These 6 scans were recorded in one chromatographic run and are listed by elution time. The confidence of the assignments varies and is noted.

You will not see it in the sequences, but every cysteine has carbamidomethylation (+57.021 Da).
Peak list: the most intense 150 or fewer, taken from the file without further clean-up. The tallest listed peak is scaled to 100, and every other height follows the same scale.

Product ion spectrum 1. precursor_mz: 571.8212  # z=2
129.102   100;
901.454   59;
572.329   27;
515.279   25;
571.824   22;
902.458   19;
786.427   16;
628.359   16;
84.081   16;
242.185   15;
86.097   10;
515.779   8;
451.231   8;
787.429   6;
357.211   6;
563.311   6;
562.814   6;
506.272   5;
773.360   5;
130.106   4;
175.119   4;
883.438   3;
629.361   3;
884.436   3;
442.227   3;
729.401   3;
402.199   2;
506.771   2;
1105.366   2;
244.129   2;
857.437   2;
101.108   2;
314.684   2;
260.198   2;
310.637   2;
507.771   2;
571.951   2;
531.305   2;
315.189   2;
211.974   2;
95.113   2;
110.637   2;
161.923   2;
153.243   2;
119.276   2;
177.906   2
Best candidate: IKN(+0.98)GTPPMRK
Confidence: secure
Theoretical neutral mass: 1141.6278 Da
Fragment assignments:
129.102  y_1-H2O
901.454  y_8
515.279  b_5
902.458  y_8 isotope
786.427  y_7
628.359  y_5
84.081  imm K-NH3
242.185  b_2
86.097  imm L/I
451.231  y_8^2
787.429  y_7 isotope
357.211  b_3
563.311  p-NH3^2
562.814  p-H2O^2
506.272  y_9-H2O^2
130.106  y_1-H2O isotope
883.438  y_8-H2O
629.361  y_5 isotope
884.436  y_8-H2O isotope
442.227  y_8-H2O^2
729.401  y_6
402.199  int KN(+0.98)GT
506.771  y_9-H2O^2 isotope
244.129  int KN(+0.98)
101.108  imm K
314.684  y_5^2
531.305  y_4

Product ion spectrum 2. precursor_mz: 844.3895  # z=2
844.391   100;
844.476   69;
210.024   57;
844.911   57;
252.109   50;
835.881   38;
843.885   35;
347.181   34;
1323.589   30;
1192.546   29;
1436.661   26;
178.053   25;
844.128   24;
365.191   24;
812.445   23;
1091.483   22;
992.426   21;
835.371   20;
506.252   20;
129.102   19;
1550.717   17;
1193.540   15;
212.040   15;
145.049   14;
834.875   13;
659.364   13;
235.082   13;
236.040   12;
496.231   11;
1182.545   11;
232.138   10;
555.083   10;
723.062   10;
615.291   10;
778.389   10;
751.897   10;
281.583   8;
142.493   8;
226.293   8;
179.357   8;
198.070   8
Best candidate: HNLMTVEQNN(+0.98)GSSQK
Confidence: probable
Theoretical neutral mass: 1686.7631 Da
Fragment assignments:
844.391  p^2
252.109  b_2
835.881  p-NH3^2
347.181  b_3-H2O
1323.589  y_12
1192.546  y_11
1436.661  y_13
365.191  b_3
1091.483  y_10
992.426  y_9
835.371  p-H2O^2
506.252  y_5
129.102  y_1-H2O
1550.717  y_14
1193.540  y_11 isotope
235.082  b_2-NH3
496.231  b_4

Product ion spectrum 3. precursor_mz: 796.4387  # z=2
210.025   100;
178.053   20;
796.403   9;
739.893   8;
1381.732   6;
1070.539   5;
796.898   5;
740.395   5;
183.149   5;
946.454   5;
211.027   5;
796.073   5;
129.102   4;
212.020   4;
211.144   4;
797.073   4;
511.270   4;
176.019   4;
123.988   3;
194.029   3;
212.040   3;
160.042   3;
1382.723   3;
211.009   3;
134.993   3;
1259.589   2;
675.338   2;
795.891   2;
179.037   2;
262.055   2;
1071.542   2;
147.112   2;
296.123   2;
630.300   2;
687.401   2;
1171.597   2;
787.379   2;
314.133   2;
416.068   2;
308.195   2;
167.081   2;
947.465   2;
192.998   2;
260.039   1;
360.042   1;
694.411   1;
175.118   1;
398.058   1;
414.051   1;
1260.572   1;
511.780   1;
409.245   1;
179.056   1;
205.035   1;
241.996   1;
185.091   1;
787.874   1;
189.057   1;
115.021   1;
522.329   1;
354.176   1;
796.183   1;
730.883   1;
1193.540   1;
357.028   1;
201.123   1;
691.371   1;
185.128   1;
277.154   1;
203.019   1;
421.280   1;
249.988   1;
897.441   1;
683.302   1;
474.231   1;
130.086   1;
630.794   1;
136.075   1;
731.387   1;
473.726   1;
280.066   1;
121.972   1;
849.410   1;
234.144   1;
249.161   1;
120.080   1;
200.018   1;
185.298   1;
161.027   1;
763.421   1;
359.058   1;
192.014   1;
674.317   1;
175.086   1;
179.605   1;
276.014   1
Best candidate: LPPLTPEQQEALQK
Confidence: probable
Theoretical neutral mass: 1590.8617 Da
Fragment assignments:
739.893  y_13^2
1381.732  y_12
1070.539  y_9
740.395  y_13^2 isotope
183.149  a_2
129.102  y_1-H2O
211.144  b_2
1071.542  y_9 isotope
147.112  y_1
1171.597  y_10
308.195  b_3
522.329  b_5
730.883  y_13-H2O^2
691.371  y_12^2
421.280  b_4
130.086  y_1-NH3
731.387  y_13-H2O^2 isotope

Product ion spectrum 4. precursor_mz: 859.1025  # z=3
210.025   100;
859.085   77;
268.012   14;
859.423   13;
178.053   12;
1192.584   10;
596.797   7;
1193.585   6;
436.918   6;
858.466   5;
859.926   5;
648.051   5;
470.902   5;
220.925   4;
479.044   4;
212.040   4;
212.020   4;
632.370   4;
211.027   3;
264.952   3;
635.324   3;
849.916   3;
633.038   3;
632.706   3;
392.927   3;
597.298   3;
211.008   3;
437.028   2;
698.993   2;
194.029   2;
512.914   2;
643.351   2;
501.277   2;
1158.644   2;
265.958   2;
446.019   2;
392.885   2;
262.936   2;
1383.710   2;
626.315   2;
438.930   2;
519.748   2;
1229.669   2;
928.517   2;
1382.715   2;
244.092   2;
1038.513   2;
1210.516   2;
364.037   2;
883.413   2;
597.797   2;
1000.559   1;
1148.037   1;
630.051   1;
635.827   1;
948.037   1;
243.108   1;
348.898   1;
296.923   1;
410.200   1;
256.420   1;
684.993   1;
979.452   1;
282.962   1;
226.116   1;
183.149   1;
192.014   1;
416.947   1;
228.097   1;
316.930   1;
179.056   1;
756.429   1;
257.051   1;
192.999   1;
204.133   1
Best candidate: GKEKAEAQQVEALPGPSLDQWHR selected as M+1
Confidence: outside chance
Not ruled out: GKEKAEAQQ(+0.98)VEALPGPSLDQWHR, outside chance; GKEKAEAQ(+0.98)QVEALPGPSLDQWHR, outside chance
Deamidation and a 13C precursor both add about 1 Da.
Fragment assignments for the leading candidate:
1192.584  y_10
596.797  y_10^2
1193.585  y_10 isotope
635.324  b_12^2
597.298  y_10^2 isotope
1383.710  b_13 isotope
626.315  y_4
1382.715  b_13
1038.513  y_8
597.797  y_10^2 2nd isotope
635.827  b_12^2 isotope

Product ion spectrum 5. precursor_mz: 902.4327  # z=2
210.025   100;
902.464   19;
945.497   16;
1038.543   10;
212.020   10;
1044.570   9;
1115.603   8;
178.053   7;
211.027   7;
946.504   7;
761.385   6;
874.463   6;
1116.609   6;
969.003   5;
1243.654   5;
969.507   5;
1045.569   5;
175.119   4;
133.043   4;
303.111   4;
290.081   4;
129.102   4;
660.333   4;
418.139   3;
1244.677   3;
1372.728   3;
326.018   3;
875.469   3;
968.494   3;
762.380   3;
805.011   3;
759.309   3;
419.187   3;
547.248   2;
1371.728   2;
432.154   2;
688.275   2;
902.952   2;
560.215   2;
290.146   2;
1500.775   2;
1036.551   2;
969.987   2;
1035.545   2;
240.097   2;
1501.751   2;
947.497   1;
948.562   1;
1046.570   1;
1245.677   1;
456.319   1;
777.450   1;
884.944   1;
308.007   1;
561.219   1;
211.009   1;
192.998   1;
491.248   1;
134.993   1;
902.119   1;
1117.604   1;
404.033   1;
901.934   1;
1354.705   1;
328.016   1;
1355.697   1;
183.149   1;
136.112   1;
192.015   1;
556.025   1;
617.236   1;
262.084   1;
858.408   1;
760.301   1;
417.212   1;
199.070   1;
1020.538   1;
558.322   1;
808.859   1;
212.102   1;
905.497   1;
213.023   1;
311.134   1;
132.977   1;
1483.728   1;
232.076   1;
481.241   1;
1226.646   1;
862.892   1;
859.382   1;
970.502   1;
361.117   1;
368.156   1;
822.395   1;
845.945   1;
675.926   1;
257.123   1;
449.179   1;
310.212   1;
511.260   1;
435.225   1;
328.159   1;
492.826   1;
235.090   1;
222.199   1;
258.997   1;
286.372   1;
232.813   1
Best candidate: AACEQQAVALTLQEDR selected as M+1
Confidence: probable
Theoretical neutral mass: 1801.8629 Da
From protein: Protein PAXX (PAXX, Q9BUH6)
Fragment assignments:
945.497  y_8
1044.570  y_9
1115.603  y_10
946.504  y_8 isotope
761.385  y_6
874.463  y_7
1116.609  y_10 isotope
1243.654  y_11
1045.569  y_9 isotope
175.119  y_1
133.043  imm C(cam)
303.111  b_3
660.333  y_5
418.139  int CEQ
1372.728  y_12 isotope
875.469  y_7 isotope
759.309  b_7
419.187  y_3
547.248  y_4
1371.728  y_12
432.154  b_4
688.275  b_6
560.215  b_5
290.146  y_2
1500.775  y_13
1046.570  y_9 2nd isotope
561.219  b_5 isotope
1117.604  y_10 2nd isotope
901.934  p^2
1354.705  y_12-NH3
1355.697  y_12-NH3 isotope
1483.728  y_13-NH3
1226.646  y_11-NH3
361.117  int ACE
822.395  y_14-NH3^2
328.159  int QQA

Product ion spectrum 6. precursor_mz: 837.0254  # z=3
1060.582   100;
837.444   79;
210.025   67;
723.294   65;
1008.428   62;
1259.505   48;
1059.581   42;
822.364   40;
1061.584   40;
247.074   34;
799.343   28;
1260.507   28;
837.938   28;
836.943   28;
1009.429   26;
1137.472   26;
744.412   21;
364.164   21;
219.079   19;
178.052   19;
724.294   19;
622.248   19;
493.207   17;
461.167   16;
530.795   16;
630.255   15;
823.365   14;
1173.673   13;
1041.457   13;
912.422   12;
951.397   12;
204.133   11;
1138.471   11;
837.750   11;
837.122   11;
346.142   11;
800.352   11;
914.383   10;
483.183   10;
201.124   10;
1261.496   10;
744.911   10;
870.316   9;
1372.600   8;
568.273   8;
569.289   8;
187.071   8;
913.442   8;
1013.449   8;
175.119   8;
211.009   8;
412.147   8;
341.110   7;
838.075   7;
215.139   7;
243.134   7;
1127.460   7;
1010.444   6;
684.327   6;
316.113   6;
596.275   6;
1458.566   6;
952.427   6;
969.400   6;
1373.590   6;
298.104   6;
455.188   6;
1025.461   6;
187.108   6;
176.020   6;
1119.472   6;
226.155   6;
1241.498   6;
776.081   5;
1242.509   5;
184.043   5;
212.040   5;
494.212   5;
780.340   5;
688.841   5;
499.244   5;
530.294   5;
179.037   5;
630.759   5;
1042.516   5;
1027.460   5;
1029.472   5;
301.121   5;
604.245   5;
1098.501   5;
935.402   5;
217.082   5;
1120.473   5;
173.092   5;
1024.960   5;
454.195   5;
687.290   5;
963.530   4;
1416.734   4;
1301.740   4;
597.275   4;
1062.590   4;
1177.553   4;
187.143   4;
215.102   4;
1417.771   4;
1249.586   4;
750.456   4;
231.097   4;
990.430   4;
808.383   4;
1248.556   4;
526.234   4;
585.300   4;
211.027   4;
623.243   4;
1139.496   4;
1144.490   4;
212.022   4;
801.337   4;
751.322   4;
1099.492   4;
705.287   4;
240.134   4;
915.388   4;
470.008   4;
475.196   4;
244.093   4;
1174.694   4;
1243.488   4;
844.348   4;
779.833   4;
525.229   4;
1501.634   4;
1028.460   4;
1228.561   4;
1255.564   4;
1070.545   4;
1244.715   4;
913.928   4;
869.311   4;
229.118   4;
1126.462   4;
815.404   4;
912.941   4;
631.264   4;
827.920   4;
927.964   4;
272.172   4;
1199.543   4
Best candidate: N(+0.98)MVDPKDIDDDLEGEVTEECGK
Confidence: secure
Theoretical neutral mass: 2508.0520 Da
Fragment assignments:
723.294  y_6
1008.428  y_9
1259.505  b_11
822.364  y_7
247.074  b_2
1260.507  b_11 isotope
1009.429  y_9 isotope
1137.472  y_10
364.164  y_3
219.079  a_2
724.294  y_6 isotope
622.248  y_5
493.207  y_4
461.167  b_4
630.255  b_11^2
823.365  y_7 isotope
951.397  y_8
204.133  y_2
1138.471  y_10 isotope
346.142  b_3
201.124  int VT
1372.600  b_12
569.289  int PKDID
187.071  int EG
215.139  int LE-CO
243.134  int LE
1127.460  b_10-NH3
316.113  int EGE
298.104  int EGE-H2O
1025.461  y_18^2 isotope
187.108  y_2-NH3
1119.472  y_10-H2O
226.155  int PK
1241.498  b_11-H2O
1242.509  b_11-H2O isotope
494.212  y_4 isotope
780.340  b_14^2 isotope
630.759  b_11^2 isotope
604.245  y_5-H2O
935.402  b_17-H2O^2
1120.473  y_10-H2O isotope
1024.960  y_18^2
215.102  int VD
231.097  int TE
990.430  y_9-H2O
1144.490  b_10
801.337  b_7
751.322  b_13^2
705.287  y_6-H2O
475.196  y_4-H2O
844.348  b_15^2
779.833  b_14^2
1501.634  b_13
229.118  int DI
1126.462  b_10-H2O
631.264  b_11^2 2nd isotope

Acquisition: Organisms in this study: Homo sapiens and Mus musculus. Proteolytic enzyme: trypsin. Instrument = Q Exactive.